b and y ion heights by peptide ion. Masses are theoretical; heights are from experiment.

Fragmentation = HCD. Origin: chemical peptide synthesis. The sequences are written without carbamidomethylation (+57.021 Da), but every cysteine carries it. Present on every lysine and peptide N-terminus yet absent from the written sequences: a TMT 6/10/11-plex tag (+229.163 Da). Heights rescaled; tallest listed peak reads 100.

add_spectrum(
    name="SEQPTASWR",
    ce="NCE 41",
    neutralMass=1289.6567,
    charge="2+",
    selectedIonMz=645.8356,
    mass=[175.119, 317.202, 361.198, 446.245, 448.230, 519.267, 574.303, 620.315, 671.356, 717.368, 772.404, 843.441, 845.426, 930.473, 974.469],
    rel_int=[70, 24, 13, 61, 10, 10, 100, 5, 7, 40, 24, 22, 25, 18, 11],
    annotation=["y1", "b1", "y2", "b2", "y3", "y4", "b3", "y5", "b4", "y6", "b5", "b6", "y7", "b7", "y8"]
)

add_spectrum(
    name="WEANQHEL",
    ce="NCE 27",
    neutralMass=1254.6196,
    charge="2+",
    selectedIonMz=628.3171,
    mass=[261.145, 398.203, 498.248, 526.262, 545.292, 562.770, 616.329, 640.305, 711.342, 730.372, 858.431, 995.490],
    rel_int=[2, 14, 47, 1, 4, 100, 3, 1, 1, 7, 35, 4],
    annotation=["y2", "y3", "b6(2+)", "y4", "b2", "b7(2+)", "b3", "y5", "y6", "b4", "b5", "b6"]
)

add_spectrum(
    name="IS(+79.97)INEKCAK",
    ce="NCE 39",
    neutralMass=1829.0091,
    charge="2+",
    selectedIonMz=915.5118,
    mass=[343.254, 376.276, 447.313, 482.804, 604.347, 607.344, 660.889, 964.601, 1093.644, 1207.687, 1320.771],
    rel_int=[58, 100, 45, 16, 10, 46, 15, 36, 13, 18, 9],
    annotation=["b1", "y1", "y2", "y4(2+)", "y6(2+)", "y3", "y7(2+)", "y4", "y5", "y6", "y7"]
)

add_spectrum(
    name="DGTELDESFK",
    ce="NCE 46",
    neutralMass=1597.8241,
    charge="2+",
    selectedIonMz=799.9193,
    mass=[345.197, 376.276, 402.219, 503.266, 523.344, 610.376, 632.309, 739.419, 745.393, 854.446, 860.420, 967.530, 989.462, 1076.495],
    rel_int=[100, 42, 42, 50, 16, 14, 65, 10, 13, 3, 45, 1, 5, 1],
    annotation=["b1", "y1", "b2", "b3", "y2", "y3", "b4", "y4", "b5", "y5", "b6", "y6", "b7", "b8"]
)

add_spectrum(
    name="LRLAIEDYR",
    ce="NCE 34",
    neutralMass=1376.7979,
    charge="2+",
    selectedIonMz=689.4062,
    mass=[175.119, 338.182, 342.242, 343.254, 453.209, 463.305, 499.355, 520.819, 602.350, 683.477, 766.373, 796.561, 879.457, 925.603, 1040.630],
    rel_int=[27, 100, 1, 6, 3, 3, 4, 9, 1, 1, 2, 2, 3, 8, 35],
    annotation=["y1", "y2", "b4(2+)", "b1", "y3", "b6(2+)", "b2", "b7(2+)", "b8(2+)", "b4", "y6", "b5", "y7", "b6", "b7"]
)

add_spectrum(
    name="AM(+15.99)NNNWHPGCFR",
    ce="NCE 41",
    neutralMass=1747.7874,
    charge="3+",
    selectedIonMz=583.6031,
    mass=[175.119, 301.207, 318.650, 322.187, 387.179, 448.243, 482.218, 539.240, 562.286, 636.292, 676.329, 773.351, 790.372, 959.430, 976.451],
    rel_int=[11, 9, 4, 3, 4, 5, 2, 12, 4, 100, 5, 15, 14, 3, 2],
    annotation=["y1", "b1", "y5(2+)", "y2", "y6(2+)", "b2", "y3", "y4", "b3", "y5", "b4", "y6", "b5", "y7", "b6"]
)

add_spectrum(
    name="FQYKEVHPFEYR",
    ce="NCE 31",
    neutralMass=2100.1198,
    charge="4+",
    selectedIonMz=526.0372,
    mass=[175.119, 338.182, 356.177, 377.239, 424.706, 464.268, 467.225, 474.240, 496.619, 505.297, 513.313, 545.641, 577.834, 588.656, 614.293, 627.368, 643.010, 695.898, 711.346, 848.405, 1253.729],
    rel_int=[5, 23, 100, 2, 7, 17, 16, 7, 2, 8, 15, 2, 90, 9, 30, 85, 2, 67, 76, 5, 2],
    annotation=["y1", "y2", "y5(2+)", "b1", "y6(2+)", "b7(3+)", "y3", "y7(2+)", "b8(3+)", "b2", "b4(2+)", "b9(3+)", "b5(2+)", "b10(3+)", "y4", "b6(2+)", "b11(3+)", "b7(2+)", "y5", "y6", "b6"]
)

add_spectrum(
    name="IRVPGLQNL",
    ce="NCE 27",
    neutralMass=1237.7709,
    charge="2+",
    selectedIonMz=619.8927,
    mass=[132.102, 246.145, 343.254, 374.203, 376.753, 433.295, 497.324, 499.355, 554.345, 598.424, 641.362, 740.430, 865.582, 896.531, 993.641],
    rel_int=[8, 25, 9, 10, 2, 8, 49, 8, 100, 20, 30, 3, 9, 6, 15],
    annotation=["y1", "y2", "b1", "y3", "b5(2+)", "b6(2+)", "b7(2+)", "b2", "b8(2+)", "b3", "y6", "y7", "b6", "y8", "b7"]
)

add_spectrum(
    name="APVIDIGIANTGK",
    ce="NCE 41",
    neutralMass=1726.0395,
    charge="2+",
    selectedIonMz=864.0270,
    mass=[301.207, 376.276, 398.260, 433.297, 497.328, 534.345, 610.413, 648.388, 719.425, 725.440, 832.509, 838.524, 889.530, 895.545, 1002.615, 1008.629, 1079.666, 1117.641, 1193.709, 1230.725, 1426.847],
    rel_int=[100, 21, 22, 34, 36, 26, 13, 25, 36, 62, 9, 8, 28, 20, 16, 6, 3, 9, 2, 4, 5],
    annotation=["b1", "y1", "b2", "y2", "b3", "y3", "b4", "y4", "y5", "b5", "y6", "b6", "y7", "b7", "y8", "b8", "b9", "y9", "b10", "y10", "y12"]
)